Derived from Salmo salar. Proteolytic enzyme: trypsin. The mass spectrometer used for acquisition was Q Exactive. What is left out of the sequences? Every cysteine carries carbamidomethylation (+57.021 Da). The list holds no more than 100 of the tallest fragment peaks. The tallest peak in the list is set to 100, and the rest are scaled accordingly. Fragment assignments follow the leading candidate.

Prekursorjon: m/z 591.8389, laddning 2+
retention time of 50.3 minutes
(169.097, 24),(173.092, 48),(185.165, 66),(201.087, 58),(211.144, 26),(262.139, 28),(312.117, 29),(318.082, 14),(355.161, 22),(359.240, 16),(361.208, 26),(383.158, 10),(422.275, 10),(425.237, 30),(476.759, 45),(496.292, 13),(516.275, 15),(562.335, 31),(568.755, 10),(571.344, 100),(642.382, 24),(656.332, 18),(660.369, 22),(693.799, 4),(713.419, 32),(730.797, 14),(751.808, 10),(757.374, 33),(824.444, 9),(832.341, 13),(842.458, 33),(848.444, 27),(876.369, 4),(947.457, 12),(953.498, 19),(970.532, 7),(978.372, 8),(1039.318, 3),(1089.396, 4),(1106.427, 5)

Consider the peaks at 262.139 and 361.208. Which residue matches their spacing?
The match is valine (V): gap 99.069, residue mass 99.068.

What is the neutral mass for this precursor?
From (m/z − 1.00728) × 2 we get 1181.663 Da.

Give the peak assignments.
int AP = 169.097, int EA-CO = 173.092, a2 = 185.165, int EA = 201.087, int PL = 211.144, y2 = 262.139, y3 = 361.208, int PLVD = 425.237, y9-H2O²⁺ = 476.759, y5 = 571.344, y6 = 642.382, y7 = 713.419, y8-H2O = 824.444, y8 = 842.458, y9-NH3 = 953.498

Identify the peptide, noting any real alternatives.
LVQEAAPLVDK [0.99]

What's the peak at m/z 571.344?
The peak at m/z 571.344 comes from y5, that is, the last 5 residues (PLVDK), charge 1+.

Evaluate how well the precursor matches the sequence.
Expected m/z 591.8401; deviation -2.0 ppm.

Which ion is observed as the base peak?
Peak at m/z 571.344, assigned y5: the last 5 residues (PLVDK), charge 1+.

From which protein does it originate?
Apolipoprotein A-II (LOC106605687, A0A1S3RYP1), residues 135 to 145 (shared; other genes: 1).